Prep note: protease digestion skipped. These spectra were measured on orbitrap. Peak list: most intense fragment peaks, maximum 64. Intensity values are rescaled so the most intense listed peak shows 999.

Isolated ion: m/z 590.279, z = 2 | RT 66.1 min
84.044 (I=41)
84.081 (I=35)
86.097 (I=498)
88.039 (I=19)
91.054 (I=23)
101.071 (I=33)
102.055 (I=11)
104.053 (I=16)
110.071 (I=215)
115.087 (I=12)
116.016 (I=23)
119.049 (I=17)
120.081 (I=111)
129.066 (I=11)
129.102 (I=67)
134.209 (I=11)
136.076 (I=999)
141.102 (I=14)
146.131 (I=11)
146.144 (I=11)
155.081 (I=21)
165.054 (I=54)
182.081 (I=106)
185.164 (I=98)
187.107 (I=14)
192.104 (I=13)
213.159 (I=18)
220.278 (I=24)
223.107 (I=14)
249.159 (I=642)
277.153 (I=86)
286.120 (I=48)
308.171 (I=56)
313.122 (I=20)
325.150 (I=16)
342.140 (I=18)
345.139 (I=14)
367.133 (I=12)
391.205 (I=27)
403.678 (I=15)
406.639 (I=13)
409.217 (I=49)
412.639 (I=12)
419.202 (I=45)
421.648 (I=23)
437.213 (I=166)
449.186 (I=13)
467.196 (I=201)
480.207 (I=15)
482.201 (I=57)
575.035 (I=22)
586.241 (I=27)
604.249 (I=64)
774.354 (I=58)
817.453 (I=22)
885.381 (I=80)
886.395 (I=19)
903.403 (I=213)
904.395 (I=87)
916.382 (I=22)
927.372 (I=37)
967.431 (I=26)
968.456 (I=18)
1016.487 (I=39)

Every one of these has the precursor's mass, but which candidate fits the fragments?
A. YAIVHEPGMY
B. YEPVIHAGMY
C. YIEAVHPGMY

C (YIEAVHPGMY).

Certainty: 99%
Labelled peaks:
182.081	y1
313.122	y2
467.196	y4
604.249	y5
774.354	y7
903.403	y8
1016.487	y9
277.153	b2
449.186	y4-H2O
249.159	a2
155.081	PG internal
286.120	PGM internal
308.171	AVH internal
437.213	EAVH internal
84.044	Imm-E-H2O
86.097	Imm-L/I
102.055	Imm-E
104.053	Imm-M
110.071	Imm-H
136.076	Imm-Y